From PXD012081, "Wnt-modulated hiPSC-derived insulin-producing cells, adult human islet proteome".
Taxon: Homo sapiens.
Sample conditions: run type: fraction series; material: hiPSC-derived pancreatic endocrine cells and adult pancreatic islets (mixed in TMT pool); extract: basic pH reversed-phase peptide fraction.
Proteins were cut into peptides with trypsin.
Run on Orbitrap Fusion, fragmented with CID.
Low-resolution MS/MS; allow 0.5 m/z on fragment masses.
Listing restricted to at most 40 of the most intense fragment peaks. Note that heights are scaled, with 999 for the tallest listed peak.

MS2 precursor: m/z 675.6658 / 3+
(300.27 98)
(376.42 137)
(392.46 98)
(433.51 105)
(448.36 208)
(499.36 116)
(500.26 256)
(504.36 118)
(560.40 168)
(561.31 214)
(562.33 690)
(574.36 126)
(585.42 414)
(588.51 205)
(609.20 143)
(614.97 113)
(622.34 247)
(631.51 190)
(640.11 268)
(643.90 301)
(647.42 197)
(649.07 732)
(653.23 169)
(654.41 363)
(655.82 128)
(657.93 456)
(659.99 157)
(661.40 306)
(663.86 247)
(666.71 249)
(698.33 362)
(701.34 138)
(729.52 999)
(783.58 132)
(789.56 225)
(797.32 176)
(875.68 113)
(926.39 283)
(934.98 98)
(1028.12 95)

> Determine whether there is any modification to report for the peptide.
Yes, specifically a TMT 6/10/11-plex tag on the N-terminus, carbamidomethylation on C2 and carbamidomethylation on C16.

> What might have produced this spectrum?
[TMT6plex]-GC[Carbamidomethyl]GPGAPSDAEVLHLC[Carbamidomethyl]R (99%)

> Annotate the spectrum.
y4 at 585.42 | y5 at 698.33 | y6 at 797.32 | y7 at 926.39 | y8^2 at 499.36 | y11^2 at 649.07 | b3 at 504.36 | b6 at 729.52 | b11^2 at 614.97 | b14^2 at 789.56 | a6 at 701.34 | y3 or b8-H2O^2 at 448.36

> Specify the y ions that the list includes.
y4, y5, y6, y7, y8 and y11.

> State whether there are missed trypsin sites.
There are none.

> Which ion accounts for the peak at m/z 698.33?
m/z 698.33 is assigned as y5, that is, the last 5 residues (LHLCR), charge 1+.

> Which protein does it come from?
1-phosphatidylinositol 4,5-bisphosphate phosphodiesterase gamma-1 (PLCG1, P19174), residues 11 to 27.